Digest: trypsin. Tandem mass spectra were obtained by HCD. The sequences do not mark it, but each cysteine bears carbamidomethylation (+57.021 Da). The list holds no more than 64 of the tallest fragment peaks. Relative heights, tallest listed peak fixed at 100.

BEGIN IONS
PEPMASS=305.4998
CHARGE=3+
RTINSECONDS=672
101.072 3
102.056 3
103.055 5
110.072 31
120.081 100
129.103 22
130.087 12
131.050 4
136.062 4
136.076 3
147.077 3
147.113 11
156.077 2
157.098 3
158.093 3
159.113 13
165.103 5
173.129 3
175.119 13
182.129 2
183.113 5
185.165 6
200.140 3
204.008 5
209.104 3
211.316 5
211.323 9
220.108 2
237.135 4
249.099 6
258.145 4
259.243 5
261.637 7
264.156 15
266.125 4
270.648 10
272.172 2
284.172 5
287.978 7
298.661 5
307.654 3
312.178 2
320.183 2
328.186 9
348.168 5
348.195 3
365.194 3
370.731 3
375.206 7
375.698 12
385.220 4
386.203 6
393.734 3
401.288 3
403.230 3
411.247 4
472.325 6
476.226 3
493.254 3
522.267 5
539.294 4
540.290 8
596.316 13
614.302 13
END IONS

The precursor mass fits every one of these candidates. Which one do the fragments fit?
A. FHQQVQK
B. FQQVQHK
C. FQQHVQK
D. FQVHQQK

Option D: FQVHQQK. A count of matched b and y ions gives 1 for A, 3 for B, 2 for C and 6 for D.

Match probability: 95%
Fragment ions:
- immonium F, 120.081
- immonium H, 110.072
- y1-H2O+, 129.103
- y1-NH3+, 130.087
- y6-NH3++, 375.698
- y1+, 147.113
- y4++, 270.648
- y4+, 540.290
- b3+, 375.206
- y3-NH3+, 386.203
- y3-H2O+, 385.220
- int. HQ, 266.125
- y2-NH3+, 258.145
- int. VH, 237.135
- y3+, 403.230
- immonium Q, 101.072
- int. QVH, 365.194
- int. QVHQ, 493.254
- y5++, 320.183